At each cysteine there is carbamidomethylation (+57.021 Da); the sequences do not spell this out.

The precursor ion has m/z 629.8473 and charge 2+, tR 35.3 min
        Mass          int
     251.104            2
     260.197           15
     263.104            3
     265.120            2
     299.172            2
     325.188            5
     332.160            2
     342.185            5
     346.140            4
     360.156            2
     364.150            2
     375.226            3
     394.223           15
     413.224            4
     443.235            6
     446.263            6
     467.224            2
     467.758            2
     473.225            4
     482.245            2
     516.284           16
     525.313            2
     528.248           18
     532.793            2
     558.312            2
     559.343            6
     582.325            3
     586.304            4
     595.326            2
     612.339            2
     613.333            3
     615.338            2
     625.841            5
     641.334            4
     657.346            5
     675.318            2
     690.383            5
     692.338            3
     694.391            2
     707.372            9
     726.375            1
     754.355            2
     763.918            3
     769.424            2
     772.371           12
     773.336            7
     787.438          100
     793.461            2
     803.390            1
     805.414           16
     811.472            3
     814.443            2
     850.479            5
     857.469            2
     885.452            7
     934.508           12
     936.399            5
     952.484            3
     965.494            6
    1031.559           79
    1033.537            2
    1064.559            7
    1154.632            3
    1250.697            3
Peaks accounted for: y(2) +LK at 260.197, y(3) +D at 375.226, y(4) +A at 446.263, y(5) +L at 559.343, y(6) +M at 690.383, y(7) +P at 787.438, y(7)^2 at 394.223, y(8) +F at 934.508, y(8)^2 at 467.758, y(9) +P at 1031.559, y(9)^2 at 516.284, b(3) +NLP at 325.188, y(7)-H2O at 769.424, internal-PML at 342.185, internal-PMLA at 413.224, internal-PFPM at 473.225, internal-PMLAD at 528.248, internal-PFPML at 586.304, internal-PMLADL at 641.334, internal-PFPMLA at 657.346
Ranked matches:
#1 NLPFPMLADLK (confidence 0.50)
#2 NLPFPMLADIK (confidence 0.50)
Likely co-fragmented peptide: DFTLYSVVDGVVKYER, 3+, precursor 630.66. Ions: b(2) at 263.104, b(3) at 364.150, y(3) at 467.224, y(5) at 694.391, y(6) at 793.461, y(7) at 850.479

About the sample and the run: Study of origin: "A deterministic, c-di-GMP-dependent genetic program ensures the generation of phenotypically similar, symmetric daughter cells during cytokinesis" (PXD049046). This one is from Myxococcus xanthus. Conditions of this sample: material: cells; treatment: biotin 100 µM and cephalexin 35 µg/ml; time: 4 h; medium: 1% CTT liquid medium; extract: streptavidin enrichment of biotinylated proteins, on-bead tryptic digest. Peptides were produced with trypsin as the protease. Instrument: Orbitrap Exploris 480, HCD.